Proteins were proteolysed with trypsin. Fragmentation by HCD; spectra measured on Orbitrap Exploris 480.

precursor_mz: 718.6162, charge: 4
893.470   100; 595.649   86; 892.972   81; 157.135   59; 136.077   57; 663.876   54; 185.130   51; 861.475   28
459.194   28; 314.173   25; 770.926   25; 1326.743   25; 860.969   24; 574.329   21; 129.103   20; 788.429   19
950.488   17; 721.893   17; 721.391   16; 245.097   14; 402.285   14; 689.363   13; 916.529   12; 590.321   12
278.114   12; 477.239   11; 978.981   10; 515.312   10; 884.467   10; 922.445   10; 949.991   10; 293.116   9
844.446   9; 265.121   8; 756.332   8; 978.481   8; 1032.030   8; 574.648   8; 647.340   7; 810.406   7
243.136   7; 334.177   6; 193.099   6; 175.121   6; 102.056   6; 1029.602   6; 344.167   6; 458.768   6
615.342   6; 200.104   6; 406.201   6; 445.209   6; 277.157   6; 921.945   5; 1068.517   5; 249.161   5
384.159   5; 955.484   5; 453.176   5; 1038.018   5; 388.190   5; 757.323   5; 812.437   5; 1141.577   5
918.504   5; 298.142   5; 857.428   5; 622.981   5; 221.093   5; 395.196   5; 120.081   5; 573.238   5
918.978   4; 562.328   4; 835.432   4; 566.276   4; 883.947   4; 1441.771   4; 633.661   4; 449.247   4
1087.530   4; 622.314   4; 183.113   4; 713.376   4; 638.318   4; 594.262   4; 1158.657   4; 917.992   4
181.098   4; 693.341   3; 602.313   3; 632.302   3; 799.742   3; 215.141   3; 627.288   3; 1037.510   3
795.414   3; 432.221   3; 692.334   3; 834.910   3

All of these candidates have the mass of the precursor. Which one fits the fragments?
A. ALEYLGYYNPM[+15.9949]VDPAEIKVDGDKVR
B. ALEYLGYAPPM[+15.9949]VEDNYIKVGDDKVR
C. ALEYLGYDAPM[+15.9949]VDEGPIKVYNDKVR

Which one? A, ALEYLGYYNPM[+15.9949]VDPAEIKVDGDKVR. b and y ions matched: 29 for A, 16 for B and 10 for C.

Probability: 0.99
Identified fragments: y16^2+ M+1 at 893.47, y16^3+ at 595.65, y16^2+ at 892.97, a2 at 157.14, imm Y at 136.08, y12^2+ at 663.88, b2 at 185.13, y16-CH4SO^2+ M+1 at 861.48, PM[+15.9949]VD internal at 459.19, b3 at 314.17, y14^2+ at 770.93, y12 at 1326.74, y16-CH4SO^2+ at 860.97, y5 at 574.33, y7 at 788.43, y17^2+ M+1 at 950.49, y13^2+ M+1 at 721.89, y13^2+ at 721.39, PM[+15.9949] internal at 245.10, y3 at 402.29, y6 at 689.36, y8 at 916.53, b5 at 590.32, YN internal at 278.11, b4 at 477.24, y9^2+ at 515.31, y16-NH3^2+ at 884.47, y17^2+ at 949.99, EY internal at 293.12, y15^2+ at 844.45, EY-CO internal at 265.12, b6 at 647.34, b7 at 810.41, LE internal at 243.14, YLG internal at 334.18, GY-CO internal at 193.10, y1 at 175.12, imm E at 102.06, y9 at 1029.60, PM[+15.9949]V internal at 344.17, y8^2+ at 458.77, y11^2+ at 615.34, LEY internal at 406.20, YL internal at 277.16, YL-CO internal at 249.16, GYY internal at 384.16, LEY-H2O internal at 388.19, y20^2+ at 1141.58, PAE internal at 298.14, GY internal at 221.09, a5 at 562.33, y15-H2O^2+ at 835.43, y13 at 1441.77, y17^3+ at 633.66, b9 at 1087.53, y10 at 1158.66, y17-CH4SO^2+ at 917.99, LE-CO internal at 215.14, PM[+15.9949]VDPA internal at 627.29